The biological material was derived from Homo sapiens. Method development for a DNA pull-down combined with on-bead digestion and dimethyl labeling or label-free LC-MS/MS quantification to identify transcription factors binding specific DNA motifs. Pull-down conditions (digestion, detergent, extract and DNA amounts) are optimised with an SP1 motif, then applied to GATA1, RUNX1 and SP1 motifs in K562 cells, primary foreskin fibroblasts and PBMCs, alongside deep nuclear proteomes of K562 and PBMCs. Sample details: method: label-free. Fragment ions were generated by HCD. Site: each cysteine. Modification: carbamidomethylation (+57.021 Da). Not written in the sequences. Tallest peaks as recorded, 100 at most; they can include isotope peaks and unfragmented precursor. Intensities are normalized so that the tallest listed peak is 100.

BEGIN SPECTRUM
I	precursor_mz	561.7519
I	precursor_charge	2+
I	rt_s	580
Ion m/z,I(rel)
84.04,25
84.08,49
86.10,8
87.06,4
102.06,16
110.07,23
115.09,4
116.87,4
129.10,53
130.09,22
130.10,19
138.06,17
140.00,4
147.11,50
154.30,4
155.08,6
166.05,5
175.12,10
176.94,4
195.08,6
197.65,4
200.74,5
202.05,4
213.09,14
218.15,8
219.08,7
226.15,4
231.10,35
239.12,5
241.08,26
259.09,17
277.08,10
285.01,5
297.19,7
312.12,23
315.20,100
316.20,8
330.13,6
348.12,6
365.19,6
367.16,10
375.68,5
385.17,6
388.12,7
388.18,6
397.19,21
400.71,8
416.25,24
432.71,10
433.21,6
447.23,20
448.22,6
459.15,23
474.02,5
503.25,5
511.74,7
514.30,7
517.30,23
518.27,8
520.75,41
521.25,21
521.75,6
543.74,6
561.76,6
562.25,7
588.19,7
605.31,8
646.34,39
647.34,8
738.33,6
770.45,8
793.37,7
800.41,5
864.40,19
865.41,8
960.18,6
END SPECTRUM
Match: EEAM(ox)ETTPAK (confidence 99%)
Mass error: -1.6 ppm | Intensity explained: 65% | Backbone bonds with an ion: 8 of 9 | Protein: Nucleolin (NCL, P19338) | Taxon: Homo sapiens | Measured neutral mass: 1121.489 Da | Residues the ladder does not order: none
Identified fragments: 315.20 y3, 129.10 y1-H2O, 147.11 y1, 84.08 immonium K-NH3, 646.34 y6, 231.10 a2, 241.08 b2-H2O, 84.04 immonium E-H2O, 416.25 y4, 312.12 b3-H2O, 459.15 b4-H2O, 517.30 y5, 130.09 y1-NH3, 397.19 y7^2, 864.40 y8, 259.09 b2, 102.06 a1, 277.08 M(ox)E internal, 432.71 y8^2, 400.71 y8-CH4SO^2, 218.15 y2, 316.20 y3 M+1, 865.41 y8 M+1, 219.08 AM(ox) internal, 793.37 y7, 297.19 y3-H2O, 588.19 b5-H2O, 365.19 y7-CH4SO^2, 330.13 b3, 433.21 y8^2 M+1, 388.18 y7-H2O^2, 348.12 EAM(ox) internal, 800.41 y8-CH4SO